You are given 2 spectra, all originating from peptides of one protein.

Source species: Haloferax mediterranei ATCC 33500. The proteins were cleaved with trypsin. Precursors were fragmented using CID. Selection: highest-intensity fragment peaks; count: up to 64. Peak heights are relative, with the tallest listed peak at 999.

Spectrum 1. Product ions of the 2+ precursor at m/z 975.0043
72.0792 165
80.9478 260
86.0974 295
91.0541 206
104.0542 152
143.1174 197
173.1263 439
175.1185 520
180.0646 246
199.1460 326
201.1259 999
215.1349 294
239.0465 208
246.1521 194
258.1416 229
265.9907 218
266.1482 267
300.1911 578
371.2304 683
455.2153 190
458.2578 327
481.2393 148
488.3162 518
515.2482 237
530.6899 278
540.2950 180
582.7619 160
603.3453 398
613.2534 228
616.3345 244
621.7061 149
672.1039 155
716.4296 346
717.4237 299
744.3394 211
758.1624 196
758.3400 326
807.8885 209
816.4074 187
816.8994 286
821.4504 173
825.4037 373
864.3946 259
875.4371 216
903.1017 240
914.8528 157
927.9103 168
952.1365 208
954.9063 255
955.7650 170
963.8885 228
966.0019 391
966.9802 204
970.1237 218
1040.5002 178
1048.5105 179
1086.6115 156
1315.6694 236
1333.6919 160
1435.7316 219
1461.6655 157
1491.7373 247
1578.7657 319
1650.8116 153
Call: TVVASGTSC[Carbamidomethyl]LEQLDSLLR - secure, 99%
Peak identities:
b2 201.1259
b4 371.2304
b3 300.1911
y1 175.1185
y4 488.3162
a2 173.1263
y5 603.3453
precursor-H2O^2 966.0019
y15^2 825.4037
y6 716.4296
b5 458.2578
y14 1578.7657
L/I immonium 86.0974
y15-NH3^2 816.8994
y13 1491.7373
b7 616.3345
y11-H2O 1315.6694
VAS internal 258.1416
y15-H2O^2 816.4074
V immonium 72.0792
y11 1333.6919
b14 1461.6655
y9 1086.6115

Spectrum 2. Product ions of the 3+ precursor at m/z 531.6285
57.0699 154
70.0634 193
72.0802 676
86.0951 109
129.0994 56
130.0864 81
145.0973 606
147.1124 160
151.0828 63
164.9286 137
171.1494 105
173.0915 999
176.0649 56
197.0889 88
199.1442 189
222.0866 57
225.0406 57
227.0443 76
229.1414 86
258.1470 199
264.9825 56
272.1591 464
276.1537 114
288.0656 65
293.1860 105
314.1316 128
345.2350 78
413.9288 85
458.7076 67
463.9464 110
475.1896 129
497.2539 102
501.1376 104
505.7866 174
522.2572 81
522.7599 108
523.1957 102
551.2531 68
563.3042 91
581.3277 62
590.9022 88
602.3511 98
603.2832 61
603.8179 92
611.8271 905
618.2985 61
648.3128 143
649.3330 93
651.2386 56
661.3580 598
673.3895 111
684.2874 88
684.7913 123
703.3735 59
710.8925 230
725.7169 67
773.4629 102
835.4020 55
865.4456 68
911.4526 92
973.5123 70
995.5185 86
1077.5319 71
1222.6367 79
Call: TAVVPDTHVAVAGVEK - secure, 99%
Peak identities:
b2 173.0915
y12^2 611.8271
V immonium 72.0802
a2 145.0973
y13^2 661.3580
b3 272.1591
y14^2 710.8925
y2-H2O 258.1470
P immonium 70.0634
VV internal 199.1442
y10^2 505.7866
y1 147.1124
PDT internal 314.1316
y2 276.1537
y7 673.3895
VV-CO internal 171.1494
y6 602.3511
y11^2 563.3042
y1-NH3 130.0864
y12 1222.6367
b10-H2O 973.5123
b12^2 581.3277

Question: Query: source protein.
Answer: (4Fe-4S)-binding protein (HFX_1784, I3R5H8).

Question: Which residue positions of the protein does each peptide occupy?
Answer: TAVVPDTHVAVAGVEK (225-240), TVVASGTSCLEQLDSLLR (702-719).

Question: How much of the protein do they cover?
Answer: 34 of 733 residues (5%).